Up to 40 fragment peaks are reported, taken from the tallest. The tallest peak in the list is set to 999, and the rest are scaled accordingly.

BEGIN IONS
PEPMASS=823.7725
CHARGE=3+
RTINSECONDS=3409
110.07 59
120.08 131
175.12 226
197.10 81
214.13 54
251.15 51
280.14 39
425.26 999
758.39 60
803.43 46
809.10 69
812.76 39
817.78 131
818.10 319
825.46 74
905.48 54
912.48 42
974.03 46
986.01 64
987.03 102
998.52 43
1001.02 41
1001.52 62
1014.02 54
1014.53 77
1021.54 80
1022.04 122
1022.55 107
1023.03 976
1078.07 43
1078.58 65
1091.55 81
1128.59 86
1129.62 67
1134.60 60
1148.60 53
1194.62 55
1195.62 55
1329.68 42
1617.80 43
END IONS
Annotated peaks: Imm-H at 110.07 | Imm-F at 120.08 | y1 at 175.12 | b2-NH3 at 197.10 | b2 at 214.13 | HI internal at 251.15 | y3 at 425.26 | y6 at 758.39 | parent-H2O^3 at 817.78 | parent-NH3^3 at 818.10 | b9 at 905.48 | y16^2 at 912.48 | y17^2 at 986.01 | y8-NH3 at 998.52 | b19-H2O^2 at 1014.02 | y18^2 at 1021.54 | y18^2 13C at 1022.04 | b19^2 at 1023.03 | y19^2 at 1078.07 | y19^2 13C at 1078.58 | b20^2 at 1091.55 | y20^2 at 1128.59 | b12 at 1194.62 | b12 13C at 1195.62 | y11-NH3 at 1329.68
Proposed peptide: GRTIAFASTFAAFLTRAFDHIR
Probability: 99%
PTMs: none
Monoisotopic mass: 2468.3077 Da
Mass error: -4.9 ppm
Cleavages seen: 11 of 21
Protein's organism: Homo sapiens
Observed mass: 2468.296 Da
Order taken from the database: G1-R2, A7-T9, F10-A12, F13-R16, A17-D19

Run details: Sample organism: Homo sapiens. Digested with trypsin. Fragmentation method: HCD.